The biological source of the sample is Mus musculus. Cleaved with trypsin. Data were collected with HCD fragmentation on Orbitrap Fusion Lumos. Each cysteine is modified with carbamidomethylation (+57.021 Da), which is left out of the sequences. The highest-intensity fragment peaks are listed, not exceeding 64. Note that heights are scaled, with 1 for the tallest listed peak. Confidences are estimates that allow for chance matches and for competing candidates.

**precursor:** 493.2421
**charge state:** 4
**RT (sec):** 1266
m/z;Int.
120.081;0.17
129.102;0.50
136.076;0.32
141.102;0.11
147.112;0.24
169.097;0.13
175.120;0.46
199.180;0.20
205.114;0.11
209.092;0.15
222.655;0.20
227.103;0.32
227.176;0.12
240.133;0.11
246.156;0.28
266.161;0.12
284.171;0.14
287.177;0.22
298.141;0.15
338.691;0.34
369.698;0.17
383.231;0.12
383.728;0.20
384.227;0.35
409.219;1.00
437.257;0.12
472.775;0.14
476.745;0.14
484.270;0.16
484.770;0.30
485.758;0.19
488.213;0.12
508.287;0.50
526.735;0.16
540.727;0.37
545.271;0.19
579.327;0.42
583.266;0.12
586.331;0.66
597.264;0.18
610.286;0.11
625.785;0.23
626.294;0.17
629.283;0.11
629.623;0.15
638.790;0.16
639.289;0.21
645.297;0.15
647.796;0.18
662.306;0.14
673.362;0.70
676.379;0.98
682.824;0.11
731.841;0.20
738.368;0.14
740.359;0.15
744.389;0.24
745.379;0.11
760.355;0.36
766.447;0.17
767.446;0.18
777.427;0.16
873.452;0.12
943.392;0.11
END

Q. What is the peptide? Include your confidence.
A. KHNNCMASHLTPAVYAR
Chance of being right: 99%

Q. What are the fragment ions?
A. 136.076 imm(Y); 175.120 y1; 205.114 y3^2; 246.156 y2; 266.161 b2; 338.691 y6^2; 383.231 internal LTPA; 409.219 y3; 508.287 y4; 540.727 b9^2; 579.327 y5; 597.264 b10^2; 638.790 b11-H2O^2; 639.289 b11-NH3^2; 647.796 b11^2; 676.379 y6; 731.841 b13^2; 777.427 y7; 943.392 b8

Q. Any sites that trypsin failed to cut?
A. 1 found, after K1.

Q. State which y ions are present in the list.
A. y1, y2, y3, y4, y5, y6 and y7.